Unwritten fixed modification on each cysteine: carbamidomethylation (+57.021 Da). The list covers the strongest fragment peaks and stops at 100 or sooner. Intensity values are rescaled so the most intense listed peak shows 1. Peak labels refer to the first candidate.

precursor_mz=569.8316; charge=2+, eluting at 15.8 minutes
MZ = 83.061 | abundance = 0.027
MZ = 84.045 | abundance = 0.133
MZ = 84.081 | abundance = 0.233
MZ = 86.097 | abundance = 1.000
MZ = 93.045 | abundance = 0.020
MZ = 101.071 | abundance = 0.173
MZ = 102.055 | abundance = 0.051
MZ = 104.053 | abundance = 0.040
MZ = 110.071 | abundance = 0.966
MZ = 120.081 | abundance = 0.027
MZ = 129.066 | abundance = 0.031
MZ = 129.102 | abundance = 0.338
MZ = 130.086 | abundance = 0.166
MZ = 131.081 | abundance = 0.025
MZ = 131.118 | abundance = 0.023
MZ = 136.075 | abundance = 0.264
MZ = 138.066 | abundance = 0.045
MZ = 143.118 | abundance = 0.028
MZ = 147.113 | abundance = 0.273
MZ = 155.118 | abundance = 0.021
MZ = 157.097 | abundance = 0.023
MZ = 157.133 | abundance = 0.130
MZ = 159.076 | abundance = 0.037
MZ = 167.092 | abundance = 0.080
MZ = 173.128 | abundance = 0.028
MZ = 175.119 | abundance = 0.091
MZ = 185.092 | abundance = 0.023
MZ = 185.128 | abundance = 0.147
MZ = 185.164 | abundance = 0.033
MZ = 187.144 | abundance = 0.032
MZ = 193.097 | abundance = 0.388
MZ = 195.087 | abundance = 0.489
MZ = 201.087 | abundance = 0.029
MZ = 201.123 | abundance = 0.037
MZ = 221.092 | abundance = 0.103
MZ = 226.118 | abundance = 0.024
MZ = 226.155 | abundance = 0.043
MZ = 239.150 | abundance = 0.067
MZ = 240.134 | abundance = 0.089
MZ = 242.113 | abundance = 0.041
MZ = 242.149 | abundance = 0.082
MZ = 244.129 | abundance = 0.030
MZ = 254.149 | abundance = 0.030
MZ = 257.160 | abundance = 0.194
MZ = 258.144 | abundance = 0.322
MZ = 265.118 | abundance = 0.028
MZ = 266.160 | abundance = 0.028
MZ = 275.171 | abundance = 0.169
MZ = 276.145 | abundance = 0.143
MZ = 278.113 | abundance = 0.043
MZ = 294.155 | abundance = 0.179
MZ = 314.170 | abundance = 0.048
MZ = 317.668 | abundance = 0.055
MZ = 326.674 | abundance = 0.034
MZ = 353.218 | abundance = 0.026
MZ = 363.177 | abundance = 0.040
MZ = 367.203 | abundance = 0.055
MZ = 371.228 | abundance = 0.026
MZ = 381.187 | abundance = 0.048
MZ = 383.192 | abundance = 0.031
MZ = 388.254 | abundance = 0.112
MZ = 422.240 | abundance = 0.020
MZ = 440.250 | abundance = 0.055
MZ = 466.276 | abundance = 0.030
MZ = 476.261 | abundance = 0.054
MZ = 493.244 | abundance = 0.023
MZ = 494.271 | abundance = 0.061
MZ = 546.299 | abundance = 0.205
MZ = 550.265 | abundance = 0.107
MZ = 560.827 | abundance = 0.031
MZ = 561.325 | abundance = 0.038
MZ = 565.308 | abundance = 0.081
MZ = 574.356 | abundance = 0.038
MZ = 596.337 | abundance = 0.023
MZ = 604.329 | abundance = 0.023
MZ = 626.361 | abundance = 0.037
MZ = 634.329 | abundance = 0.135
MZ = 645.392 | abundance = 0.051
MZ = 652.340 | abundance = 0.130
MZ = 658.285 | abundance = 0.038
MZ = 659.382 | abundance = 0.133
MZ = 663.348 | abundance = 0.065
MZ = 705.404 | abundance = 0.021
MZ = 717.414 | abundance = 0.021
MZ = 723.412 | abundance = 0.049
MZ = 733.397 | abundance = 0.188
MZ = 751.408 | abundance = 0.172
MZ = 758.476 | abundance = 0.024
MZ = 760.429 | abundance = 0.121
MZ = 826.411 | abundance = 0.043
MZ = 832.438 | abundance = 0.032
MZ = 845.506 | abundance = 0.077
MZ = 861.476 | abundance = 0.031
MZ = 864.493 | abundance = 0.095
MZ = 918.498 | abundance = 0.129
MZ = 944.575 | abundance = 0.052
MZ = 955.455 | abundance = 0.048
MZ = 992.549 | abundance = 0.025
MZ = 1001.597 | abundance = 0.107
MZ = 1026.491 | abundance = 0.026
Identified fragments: 147.113 y1 +K; 275.171 y2 +Q; 388.254 y3 +I; 574.356 y5 +SV; 645.392 y6 +A; 758.476 y7 +I; 845.506 y8 +S; 944.575 y9 +V; 1001.597 y10 +G; 195.087 b2 +HG; 294.155 b3 +V; 381.187 b4 +S; 494.271 b5 +I; 565.308 b6 +A; 652.340 b7 +S; 326.674 b7^2+; 751.408 b8 +V; 864.493 b9 +I; 992.549 b10 +Q; 129.102 y1-18; 130.086 y1-17; 257.160 y2-18; 258.144 y2-17; 371.228 y3-17; 276.145 b3-18; 363.177 b4-18; 476.261 b5-18; 634.329 b7-18; 317.668 b7-18^2+; 733.397 b8-18; 367.203 b8-18^2+; 167.092 a2; 266.160 a3; 466.276 a5; 723.412 a8; 560.827 prec-18^2+; 131.081 internal-AS-28; 157.097 internal-GV; 159.076 internal-AS; 173.128 internal-SI-28; 201.123 internal-SI; 226.118 internal-GVS-18; 242.149 internal-IQ; 244.129 internal-GVS; 84.045 immonium Q-17; 84.081 immonium K-17; 86.097 immonium L/I; 101.071 immonium Q; 110.071 immonium H; 561.325 prec-18^2+ M+1
Peptide: HGVSIASVIQK
Confidence in the match: 99%
Also possible: none in contention
Modifications: none; Chemical formula: C50H87N15O15; Calculated mass: 1137.6506 Da; Error: -1.7 ppm; Matched intensity: 69%; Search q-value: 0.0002; Protein: Homoserine dehydrogenase (Cthe_0290, A3DC50); Position in protein: 373-383; Organism: Acetivibrio thermocellus; Residues whose order the peaks leave open: none
Further peaks fit a co-eluting peptide: LAEYIGSCVK, charge 2, m/z 570.29; its peaks: 185.128 b2; 314.170 b3; 493.244 y4; 550.265 y5; 663.348 y6; 826.411 y7; 955.455 y8; 1026.491 y9

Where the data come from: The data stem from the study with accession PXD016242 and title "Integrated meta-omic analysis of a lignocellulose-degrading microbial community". Conditions of this sample: organism: SEM1b microbial consortium (Ruminiclostridium thermocellum, Coprothermobacter proteolyticus, Methanothermobacter thermautotrophicus and others); material: cells from culture; medium: spruce cellulose medium; time: 13 h. For digestion, trypsin was used. Mass spectrometer Q Exactive, fragmentation HCD.